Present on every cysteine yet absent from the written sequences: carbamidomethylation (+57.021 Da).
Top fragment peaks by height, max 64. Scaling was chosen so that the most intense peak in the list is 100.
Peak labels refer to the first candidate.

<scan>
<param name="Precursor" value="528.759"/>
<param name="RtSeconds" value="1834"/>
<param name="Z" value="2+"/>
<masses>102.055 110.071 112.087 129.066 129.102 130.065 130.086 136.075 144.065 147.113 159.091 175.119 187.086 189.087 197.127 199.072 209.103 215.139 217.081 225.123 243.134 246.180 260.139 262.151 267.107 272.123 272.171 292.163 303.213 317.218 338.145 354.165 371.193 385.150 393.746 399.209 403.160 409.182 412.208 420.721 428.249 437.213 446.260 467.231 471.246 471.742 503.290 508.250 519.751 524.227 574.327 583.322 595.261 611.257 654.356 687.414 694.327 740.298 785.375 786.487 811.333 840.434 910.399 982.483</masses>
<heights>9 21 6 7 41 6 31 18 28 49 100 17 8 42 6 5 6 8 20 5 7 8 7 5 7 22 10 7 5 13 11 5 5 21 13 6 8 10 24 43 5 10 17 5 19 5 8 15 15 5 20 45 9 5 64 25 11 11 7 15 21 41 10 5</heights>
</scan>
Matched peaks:
147.113,y1 +K
246.180,y2 +V
317.218,y3 +A
446.260,y4 +E
583.322,y5 +H
292.163,y5(2+)
654.356,y6 +A
840.434,y7 +W
420.721,y7(2+)
471.246,y8(2+) +T
217.081,b2 +DT
403.160,b3 +W
611.257,b5 +AH
740.298,b6 +E
811.333,b7 +A
910.399,b8 +V
129.102,y1-H2O
130.086,y1-NH3
428.249,y4-H2O
412.208,y7-NH3(2+)
199.072,b2-H2O
385.150,b3-H2O
189.087,a2
519.751,precursor-H2O(2+)
209.103,internal AH
267.107,internal HE
338.145,internal AHE
409.182,internal AHEA
437.213,internal HEAV
524.227,internal WAHE
102.055,E immonium
110.071,H immonium
159.091,W immonium
Candidate sequences:
#1 DTWAHEAVK | firm
Modifications: none
Elemental formula: C47H69N13O15
Share of listed intensity explained: 70%
Bond coverage: 8 of 8
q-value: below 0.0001
Observed mass: 1055.503 Da
Order taken from the database: none

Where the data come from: The sample material stems from Marchantia polymorpha. Recorded for this sample: run type: fraction series; material: thallus with rhizoids; pooled conditions: Tak-1, Tak-2, Mpfer-1, Mpmri-1; extract: strong cation exchange fractionation; fraction: SCX fraction 8. The proteins were cleaved with trypsin. The instrument was Q Exactive Plus, and the fragmentation method was HCD.